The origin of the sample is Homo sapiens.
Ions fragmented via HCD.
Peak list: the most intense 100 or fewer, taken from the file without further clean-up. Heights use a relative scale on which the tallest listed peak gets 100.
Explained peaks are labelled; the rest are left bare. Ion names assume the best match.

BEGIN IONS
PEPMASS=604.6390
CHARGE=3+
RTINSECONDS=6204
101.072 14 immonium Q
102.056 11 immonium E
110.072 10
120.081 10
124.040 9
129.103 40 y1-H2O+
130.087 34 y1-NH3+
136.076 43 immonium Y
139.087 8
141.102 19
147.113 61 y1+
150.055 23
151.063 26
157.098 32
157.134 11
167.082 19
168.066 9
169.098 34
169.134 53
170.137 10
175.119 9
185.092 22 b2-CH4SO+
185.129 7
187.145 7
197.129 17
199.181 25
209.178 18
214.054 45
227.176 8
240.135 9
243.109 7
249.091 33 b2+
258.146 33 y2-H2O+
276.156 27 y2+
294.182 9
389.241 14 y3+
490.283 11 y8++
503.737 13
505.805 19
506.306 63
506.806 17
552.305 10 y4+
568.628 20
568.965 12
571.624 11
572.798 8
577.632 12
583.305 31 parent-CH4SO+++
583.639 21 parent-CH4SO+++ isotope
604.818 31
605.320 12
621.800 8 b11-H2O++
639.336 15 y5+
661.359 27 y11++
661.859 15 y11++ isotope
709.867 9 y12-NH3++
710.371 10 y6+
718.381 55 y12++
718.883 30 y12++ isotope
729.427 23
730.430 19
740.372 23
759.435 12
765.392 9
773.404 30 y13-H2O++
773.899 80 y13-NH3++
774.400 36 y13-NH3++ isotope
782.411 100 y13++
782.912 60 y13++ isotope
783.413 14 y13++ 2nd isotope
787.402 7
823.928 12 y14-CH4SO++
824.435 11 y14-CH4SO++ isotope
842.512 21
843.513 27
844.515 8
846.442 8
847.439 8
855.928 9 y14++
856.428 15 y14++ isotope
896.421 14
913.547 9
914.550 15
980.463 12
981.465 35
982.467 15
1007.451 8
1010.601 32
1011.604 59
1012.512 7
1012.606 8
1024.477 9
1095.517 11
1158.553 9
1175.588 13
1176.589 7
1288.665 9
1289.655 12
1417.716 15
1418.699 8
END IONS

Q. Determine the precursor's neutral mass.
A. 1810.895 Da, obtained as 3 × (m/z − 1.00728).

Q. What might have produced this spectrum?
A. TM[Oxidation]QNLNDRLASYLEK [firm]

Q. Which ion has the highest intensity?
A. The ion at m/z 782.411 is y13++, corresponding to the last 13 residues (QNLNDRLASYLEK), charge 2+.

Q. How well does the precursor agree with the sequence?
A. The expected m/z is 604.6367, making the error +3.8 ppm.

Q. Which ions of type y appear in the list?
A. y1, y2, y3, y4, y5, y6, y8, y11, y12, y13 and y14.

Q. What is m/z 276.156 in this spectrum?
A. The m/z 276.156 peak is y2+, meaning the last 2 residues (EK), charge 1+.